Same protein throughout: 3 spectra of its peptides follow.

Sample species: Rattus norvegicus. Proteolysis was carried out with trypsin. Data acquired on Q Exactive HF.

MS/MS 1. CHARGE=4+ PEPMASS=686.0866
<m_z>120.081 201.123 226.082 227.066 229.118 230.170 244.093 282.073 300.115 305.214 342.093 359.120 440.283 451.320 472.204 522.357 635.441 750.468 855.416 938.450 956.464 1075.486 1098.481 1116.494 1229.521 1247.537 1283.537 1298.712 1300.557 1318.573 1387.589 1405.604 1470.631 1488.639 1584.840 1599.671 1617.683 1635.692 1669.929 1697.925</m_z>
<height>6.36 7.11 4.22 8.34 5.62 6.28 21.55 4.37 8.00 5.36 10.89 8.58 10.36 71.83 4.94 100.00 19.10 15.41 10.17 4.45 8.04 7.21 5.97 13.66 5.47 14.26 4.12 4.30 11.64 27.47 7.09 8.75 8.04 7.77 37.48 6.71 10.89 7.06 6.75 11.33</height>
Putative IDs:
  (tmtpro)-DQGSYTC(cam)MASTELDQDLAK(tmtpro) | very high
Fragment annotation:
mz,ion
451.320,y1
522.357,y2
635.441,y3
750.468,y4
855.416,b5
956.464,b6
1116.494,b7
1247.537,b8
1318.573,b9
1405.604,b10
1635.692,b12
938.450,b6-H2O
1098.481,b7-H2O
1229.521,b8-H2O
1300.557,b9-H2O
1387.589,b10-H2O
1488.639,b11-H2O
1617.683,b12-H2O
201.123,internal LD-CO
229.118,internal LD
244.093,internal DQ
359.120,internal DQD
472.204,internal LDQD
305.214,intact tag

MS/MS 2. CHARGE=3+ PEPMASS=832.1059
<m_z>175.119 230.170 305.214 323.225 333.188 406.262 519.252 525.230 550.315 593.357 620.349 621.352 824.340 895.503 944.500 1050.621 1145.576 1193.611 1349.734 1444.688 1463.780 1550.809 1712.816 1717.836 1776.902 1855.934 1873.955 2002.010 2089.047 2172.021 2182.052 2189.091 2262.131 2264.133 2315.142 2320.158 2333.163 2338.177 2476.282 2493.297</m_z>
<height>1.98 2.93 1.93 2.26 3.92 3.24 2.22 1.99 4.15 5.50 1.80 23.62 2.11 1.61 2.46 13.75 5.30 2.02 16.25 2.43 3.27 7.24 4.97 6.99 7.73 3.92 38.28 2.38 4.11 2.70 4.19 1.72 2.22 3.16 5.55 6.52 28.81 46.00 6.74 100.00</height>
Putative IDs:
  (tmtpro)-TSGAPPESNPSDVK(tmtpro)GEGTR | very high
Fragment annotation:
mz,ion
175.119,y1
333.188,y3
519.252,y5
1050.621,y7
1349.734,y10
1463.780,y11
1550.809,y12
1776.902,y14
1873.955,y15
2002.010,y17
2089.047,y18
406.262,b1
550.315,b3
621.352,b4
944.500,b7
1145.576,b9
1444.688,b12
1855.934,y15-H2O
593.357,a4
525.230,internal PPESN
305.214,intact tag

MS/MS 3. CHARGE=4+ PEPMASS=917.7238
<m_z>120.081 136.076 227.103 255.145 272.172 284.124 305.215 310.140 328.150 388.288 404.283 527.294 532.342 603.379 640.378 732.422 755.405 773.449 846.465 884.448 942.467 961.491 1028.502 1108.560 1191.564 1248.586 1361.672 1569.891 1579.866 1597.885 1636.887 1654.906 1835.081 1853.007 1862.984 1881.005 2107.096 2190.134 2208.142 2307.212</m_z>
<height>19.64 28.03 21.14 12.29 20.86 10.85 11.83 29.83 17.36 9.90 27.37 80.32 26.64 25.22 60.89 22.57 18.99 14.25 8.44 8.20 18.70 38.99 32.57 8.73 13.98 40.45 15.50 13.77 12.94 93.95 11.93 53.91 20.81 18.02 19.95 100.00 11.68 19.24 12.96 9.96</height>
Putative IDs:
  (tmtpro)-VQAENDFGK(tmtpro)GPEPETVIGYSGEDLPSAPR | very high
Fragment annotation:
mz,ion
272.172,y2
527.294,y5
640.378,y6
755.405,y7
884.448,y8
1028.502,y10
1191.564,y11
1248.586,y12
1361.672,y13
404.283,b1
532.342,b2
603.379,b3
732.422,b4
846.465,b5
961.491,b6
1108.560,b7
1597.885,b9
1654.906,b10
1881.005,b12
2107.096,b14
2208.142,b15
2307.212,b16
255.145,y2-NH3
1579.866,b9-H2O
1636.887,b10-H2O
1862.984,b12-H2O
2190.134,b15-H2O
1569.891,a9
1853.007,a12
227.103,internal PE
284.124,internal GPE
310.140,internal PET-H2O
328.150,internal PET
120.081,imm(F)
136.076,imm(Y)
305.215,intact tag

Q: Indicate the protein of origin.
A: Neurofascin (Nfasc, P97685).

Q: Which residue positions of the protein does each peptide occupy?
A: DQGSYTCMASTELDQDLAK (586-604), TSGAPPESNPSDVKGEGTR (722-740), VQAENDFGKGPEPETVIGYSGEDLPSAPR (801-829).

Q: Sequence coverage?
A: Coverage by residue: 67 of 1240 (5%).